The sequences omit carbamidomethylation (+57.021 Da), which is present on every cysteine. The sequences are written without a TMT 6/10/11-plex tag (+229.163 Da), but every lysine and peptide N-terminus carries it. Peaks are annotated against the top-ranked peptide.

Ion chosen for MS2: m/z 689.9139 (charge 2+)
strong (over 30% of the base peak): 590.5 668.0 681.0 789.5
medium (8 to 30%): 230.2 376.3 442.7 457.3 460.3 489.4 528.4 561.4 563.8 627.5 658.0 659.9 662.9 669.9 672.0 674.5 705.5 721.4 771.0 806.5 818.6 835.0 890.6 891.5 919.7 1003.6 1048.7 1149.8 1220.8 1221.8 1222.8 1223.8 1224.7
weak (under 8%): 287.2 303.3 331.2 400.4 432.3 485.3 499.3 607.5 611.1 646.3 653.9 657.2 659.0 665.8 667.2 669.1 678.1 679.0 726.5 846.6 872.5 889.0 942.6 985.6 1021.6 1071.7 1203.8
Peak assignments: 376.3 is y1 +K, 489.4 is y2 +L, 590.5 is y3 +T, 705.5 is y4 +D, 818.6 is y5 +I, 919.7 is y6 +T, 1048.7 is y7 +E, 331.2 is b1 +T, 460.3 is b2 +E, 561.4 is b3 +T, 674.5 is b4 +I, 789.5 is b5 +D, 890.6 is b6 +T, 1003.6 is b7 +L, 872.5 is b6-H2O, 985.6 is b7-H2O, 303.3 is a1, 432.3 is a2, 681.0 is p-H2O^2
Match: TETIDTLK (0.99)
Mods: only the fixed ones
Chemical formula: C55[13C]8H109N11[15N]2O20
Mass error: +0.8 ppm
Matched intensity: 49%
Backbone bonds with an ion: 7 of 7
Species: Homo sapiens
Neutral mass: 1377.813 Da
Stretches of unproven order: none

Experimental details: The origin of the sample is Homo sapiens. Sample details: run type: fraction series; strain: Jurkat; material: cells; health: T-cell acute lymphoblastic leukemia cell line; time: 4 hours; tmt channels: vehicle (DMSO) x3, ALV1 1 µM, ALV2 1 µM; fraction: 21. Digestion enzyme: trypsin. The spectra come from Orbitrap Fusion Lumos, and fragmentation was by CID. Expect fragment mass errors of up to 0.5 m/z.